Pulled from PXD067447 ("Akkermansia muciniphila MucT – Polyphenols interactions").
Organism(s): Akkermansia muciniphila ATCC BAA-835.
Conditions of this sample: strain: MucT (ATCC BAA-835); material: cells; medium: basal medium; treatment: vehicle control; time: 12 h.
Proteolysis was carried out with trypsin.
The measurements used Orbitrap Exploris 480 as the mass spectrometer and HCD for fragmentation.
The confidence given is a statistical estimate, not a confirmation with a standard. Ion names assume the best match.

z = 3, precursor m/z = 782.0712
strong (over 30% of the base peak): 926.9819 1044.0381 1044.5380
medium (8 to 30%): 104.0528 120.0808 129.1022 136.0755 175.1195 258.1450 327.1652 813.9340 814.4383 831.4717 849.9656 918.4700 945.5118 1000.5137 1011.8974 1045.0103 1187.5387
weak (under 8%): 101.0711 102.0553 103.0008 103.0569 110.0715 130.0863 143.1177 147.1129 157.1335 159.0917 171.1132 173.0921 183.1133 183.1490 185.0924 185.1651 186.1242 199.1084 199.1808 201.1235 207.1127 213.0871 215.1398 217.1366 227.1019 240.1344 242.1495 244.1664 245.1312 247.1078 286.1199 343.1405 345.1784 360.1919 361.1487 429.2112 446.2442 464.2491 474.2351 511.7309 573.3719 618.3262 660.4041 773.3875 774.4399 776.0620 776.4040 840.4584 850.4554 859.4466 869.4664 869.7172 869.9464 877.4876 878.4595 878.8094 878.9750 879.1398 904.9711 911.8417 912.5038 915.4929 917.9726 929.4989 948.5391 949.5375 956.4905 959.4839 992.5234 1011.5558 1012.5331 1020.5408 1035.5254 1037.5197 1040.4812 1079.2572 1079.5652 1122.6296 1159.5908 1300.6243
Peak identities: 175.1195 -> y1 +R, 573.3719 -> y5, 660.4041 -> y6 +S, 774.4399 -> y7 +N, 831.4717 -> y8 +G, 945.5118 -> y9 +N, 878.4595 -> y17^2, 926.9819 -> y18^2 +P, 1000.5137 -> y19^2 +F, 1044.0381 -> y20^2 +S, 258.1450 -> b3 +SGI, 345.1784 -> b4 +S, 1040.4812 -> b11, 1187.5387 -> b12 +F, 1300.6243 -> b13 +L, 814.4383 -> y8-17, 464.2491 -> y9-18^2, 869.9464 -> y17-17^2, 917.9726 -> y18-18^2, 918.4700 -> y18-17^2, 1035.5254 -> y20-17^2, 240.1344 -> b3-18, 327.1652 -> b4-18, 474.2351 -> b5-18, 776.0620 -> p-18^3, 776.4040 -> p-17^3, 143.1177 -> int GI-28, 171.1132 -> int GI, 173.0921 -> int AT, 183.1133 -> int IS-18, 201.1235 -> int IS, 245.1312 -> int FP, 120.0808 -> imm F, 1044.5380 -> y20^2 iso1
Hits:
- SGISFPEGATAFLVNGNSSLVVR + a sodium ion in place of a proton (+21.982 Da) (site open) (fairly high, 90%)
Source protein: Type II and III secretion system protein (Amuc_1098, B2UR39) | Species: Akkermansia muciniphila